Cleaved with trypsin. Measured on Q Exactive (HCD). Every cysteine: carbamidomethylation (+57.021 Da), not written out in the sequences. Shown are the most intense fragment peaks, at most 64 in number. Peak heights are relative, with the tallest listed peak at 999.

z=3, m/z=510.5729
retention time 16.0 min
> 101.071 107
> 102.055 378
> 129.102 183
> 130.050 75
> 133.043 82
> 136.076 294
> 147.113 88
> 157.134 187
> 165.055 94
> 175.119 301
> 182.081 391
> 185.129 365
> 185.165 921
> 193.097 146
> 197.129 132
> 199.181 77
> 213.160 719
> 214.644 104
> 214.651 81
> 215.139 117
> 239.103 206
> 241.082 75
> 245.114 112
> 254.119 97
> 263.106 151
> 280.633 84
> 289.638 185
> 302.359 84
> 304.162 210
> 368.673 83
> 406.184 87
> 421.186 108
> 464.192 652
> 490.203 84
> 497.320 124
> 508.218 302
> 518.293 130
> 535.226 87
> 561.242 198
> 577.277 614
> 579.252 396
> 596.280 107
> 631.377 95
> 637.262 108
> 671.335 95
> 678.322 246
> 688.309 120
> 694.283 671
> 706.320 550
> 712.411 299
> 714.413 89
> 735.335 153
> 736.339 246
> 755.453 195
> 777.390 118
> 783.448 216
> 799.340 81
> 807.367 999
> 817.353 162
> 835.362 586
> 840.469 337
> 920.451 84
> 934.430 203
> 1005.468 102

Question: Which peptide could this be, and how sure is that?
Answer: QTGHTAVEELCER (prob. 99%)

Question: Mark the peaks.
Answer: a1 = 101.071 | imm. E = 102.055 | imm. C(cam) = 133.043 | y1 = 175.119 | b5-H2O²⁺ = 254.119 | b6-H2O²⁺ = 289.638 | y2 = 304.162 | b4-H2O = 406.184 | y3 = 464.192 | b5-NH3 = 508.218 | y4 = 577.277 | b6-NH3 = 579.252 | b6 = 596.280 | b7-NH3 = 678.322 | y5-H2O = 688.309 | y5 = 706.320 | b8-NH3 = 807.367 | y6-H2O = 817.353 | y6 = 835.362 | y7 = 934.430 | y8 = 1005.468

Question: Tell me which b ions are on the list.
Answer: b6.

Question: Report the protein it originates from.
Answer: Dot/Icm T4SS effector AnkC/LegA12 (ankC, A0AAN5Q2U8), residues 267 to 279 (other genes whose proteins hold it: 1).

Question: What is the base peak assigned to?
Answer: The peak at m/z 807.367 comes from b8-NH3, that is, the first 8 residues (QTGHTAVE), charge 1+ after loss of ammonia.